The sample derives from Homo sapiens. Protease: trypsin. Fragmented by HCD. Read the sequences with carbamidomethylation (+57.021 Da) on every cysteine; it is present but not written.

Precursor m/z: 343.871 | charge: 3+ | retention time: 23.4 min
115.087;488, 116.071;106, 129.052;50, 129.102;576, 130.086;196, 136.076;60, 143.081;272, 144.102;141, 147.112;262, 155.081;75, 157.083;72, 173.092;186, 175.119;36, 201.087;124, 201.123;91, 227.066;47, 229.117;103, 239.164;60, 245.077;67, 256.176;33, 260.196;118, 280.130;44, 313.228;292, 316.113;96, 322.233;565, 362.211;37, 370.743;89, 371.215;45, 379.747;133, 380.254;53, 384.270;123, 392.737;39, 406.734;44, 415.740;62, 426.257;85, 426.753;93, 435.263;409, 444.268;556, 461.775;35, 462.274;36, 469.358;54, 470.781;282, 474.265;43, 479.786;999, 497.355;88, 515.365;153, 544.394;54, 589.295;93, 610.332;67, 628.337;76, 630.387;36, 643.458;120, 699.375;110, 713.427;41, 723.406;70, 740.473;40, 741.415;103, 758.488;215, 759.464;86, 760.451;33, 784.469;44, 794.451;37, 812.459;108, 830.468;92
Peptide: AAEDVRKLK, firm, 99%
Calculated monoisotopic mass: 1028.5978 Da
Cleavages seen: 7 of 8
Taxon: Homo sapiens
Precursor neutral mass: 1028.591 Da
Ion assignments: a2 at 115.087 | y1-H2O at 129.102 | y1-NH3 at 130.086 | b2 at 143.081 | y1 at 147.112 | int. AE-CO at 173.092 | int. AE at 201.087 | int. ED-H2O at 227.066 | int. ED at 245.077 | int. VR at 256.176 | y2 at 260.196 | int. AED at 316.113 | y5 2+ at 322.233 | y6-H2O 2+ at 370.743 | y6 2+ at 379.747 | int. VRK at 384.270 | y7-H2O 2+ at 435.263 | y7 2+ at 444.268 | y8-H2O 2+ at 470.781 | y8 2+ at 479.786 | int. VRKL at 497.355 | y4 at 544.394 | y5 at 643.458 | y6-H2O at 740.473 | y6 at 758.488